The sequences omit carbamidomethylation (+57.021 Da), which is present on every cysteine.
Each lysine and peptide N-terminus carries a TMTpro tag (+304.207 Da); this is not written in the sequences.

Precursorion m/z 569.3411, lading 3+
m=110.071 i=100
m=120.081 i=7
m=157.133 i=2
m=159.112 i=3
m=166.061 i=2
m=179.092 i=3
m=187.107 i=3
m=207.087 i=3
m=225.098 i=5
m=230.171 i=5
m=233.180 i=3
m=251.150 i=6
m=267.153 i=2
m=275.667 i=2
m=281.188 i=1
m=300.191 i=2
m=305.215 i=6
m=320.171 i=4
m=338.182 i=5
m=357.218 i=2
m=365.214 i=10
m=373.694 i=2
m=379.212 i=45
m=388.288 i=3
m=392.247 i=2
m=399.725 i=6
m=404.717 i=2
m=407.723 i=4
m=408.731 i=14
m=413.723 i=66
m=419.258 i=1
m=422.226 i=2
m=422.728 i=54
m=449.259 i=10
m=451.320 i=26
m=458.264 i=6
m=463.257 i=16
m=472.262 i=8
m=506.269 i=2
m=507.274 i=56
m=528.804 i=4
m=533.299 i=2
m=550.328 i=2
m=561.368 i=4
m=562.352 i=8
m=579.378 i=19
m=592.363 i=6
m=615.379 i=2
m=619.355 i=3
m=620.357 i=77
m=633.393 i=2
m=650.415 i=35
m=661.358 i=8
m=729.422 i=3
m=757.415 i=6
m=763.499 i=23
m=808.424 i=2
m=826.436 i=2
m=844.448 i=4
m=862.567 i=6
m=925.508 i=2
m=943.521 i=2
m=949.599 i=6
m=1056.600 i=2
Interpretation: SDLHSVLAQK
Match confidence: secure
Calculated monoisotopic mass: 1705.0020 Da
Share of listed intensity explained: 85%
Bond coverage: 9 of 9
Protein match: Autophagy-related protein 16-1 (ATG16L1, Q676U5)
Measured neutral mass: 1705.001 Da
Stretches of unproven order: none
Peak labels: 110.071 immonium H, 159.112 SV-CO internal, 187.107 SV internal, 207.087 HS-H2O internal, 225.098 HS internal, 251.150 LH internal, 300.191 SVL internal, 305.215 tag ion, 320.171 LHS-H2O internal, 338.182 LHS internal, 379.212 b4^2, 392.247 b1, 413.723 b5-H2O^2, 422.728 b5^2, 451.320 y1, 463.257 b6-H2O^2, 472.262 b6^2, 507.274 b2, 528.804 b7^2, 561.368 y2-H2O, 562.352 y2-NH3, 579.378 y2, 592.363 a3, 620.357 b3, 633.393 y3-NH3, 650.415 y3, 729.422 a4, 757.415 b4, 763.499 y4, 826.436 b5-H2O, 844.448 b5, 862.567 y5, 925.508 b6-H2O, 943.521 b6, 949.599 y6, 1056.600 b7

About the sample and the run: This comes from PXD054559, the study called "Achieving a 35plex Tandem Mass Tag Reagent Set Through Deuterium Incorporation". The specimen is from Homo sapiens. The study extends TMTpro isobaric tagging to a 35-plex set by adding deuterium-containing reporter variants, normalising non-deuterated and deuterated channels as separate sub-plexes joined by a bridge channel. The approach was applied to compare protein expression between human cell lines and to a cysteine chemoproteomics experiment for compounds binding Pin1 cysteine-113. Sample details: material: cells. Proteins were proteolysed with trypsin. Fragmentation | HCD.